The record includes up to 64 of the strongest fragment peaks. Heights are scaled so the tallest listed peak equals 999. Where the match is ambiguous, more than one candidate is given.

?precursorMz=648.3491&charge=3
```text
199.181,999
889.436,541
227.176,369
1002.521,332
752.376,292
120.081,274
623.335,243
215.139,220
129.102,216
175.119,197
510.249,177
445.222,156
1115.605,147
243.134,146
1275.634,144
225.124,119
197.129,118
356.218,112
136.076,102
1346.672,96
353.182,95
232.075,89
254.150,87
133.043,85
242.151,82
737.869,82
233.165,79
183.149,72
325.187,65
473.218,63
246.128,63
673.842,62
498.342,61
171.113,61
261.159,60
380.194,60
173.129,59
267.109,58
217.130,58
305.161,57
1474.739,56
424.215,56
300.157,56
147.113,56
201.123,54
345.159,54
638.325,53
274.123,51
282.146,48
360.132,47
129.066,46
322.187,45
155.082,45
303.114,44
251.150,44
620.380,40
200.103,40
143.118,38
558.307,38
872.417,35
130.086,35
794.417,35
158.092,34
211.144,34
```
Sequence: LIELGAAC[+57.0215]LLHEIGMFR
P(correct): 99%
Formula: C87H143N23O23S2
Mass error: +4.4 ppm
Share of listed intensity explained: 81%
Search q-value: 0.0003
From protein: HD domain protein (TDE_1256, Q73N99)
Residues: 183-199
Protein's organism: Treponema denticola
Order not shown by the fragments: G5-A6, G14-M15
Peak identities:
ion	m/z
imm(F)	120.081
int(GA)	129.066
imm(C(cam))	133.043
int(LG-28)	143.118
y1-17	158.092
int(LG)	171.113
y1	175.119
a2	199.181
int(GAA)	200.103
int(IE-28)	215.139
int(IE-18)	225.124
b2	227.176
int(AC[+57.0215])	232.075
int(LGA)	242.151
int(IE)	243.134
int(C[+57.0215]L-28)	246.128
int(LH)	251.150
int(HE)	267.109
int(C[+57.0215]L)	274.123
int(ELG-18)	282.146
int(ELG)	300.157
int(AAC[+57.0215])	303.114
y2-17	305.161
y2	322.187
int(AC[+57.0215]L)	345.159
b3	356.218
int(GAAC[+57.0215])	360.132
int(LHE)	380.194
y7^2	445.222
y4	510.249
y9^2	558.307
y5	623.335
y10^2	638.325
y11^2	673.842
y13^2	737.869
y6	752.376
y14^2	794.417
y7-17	872.417
y7	889.436
y8	1002.521
y9	1115.605
y10	1275.634
y11	1346.672
y13	1474.739

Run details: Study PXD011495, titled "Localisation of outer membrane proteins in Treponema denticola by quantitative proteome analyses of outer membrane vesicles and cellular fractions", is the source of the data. The sample under study is from Treponema denticola ATCC 35405. Recorded for this sample: strain: ATCC 35405. Digest: trypsin. Acquisition: HCD on Q Exactive.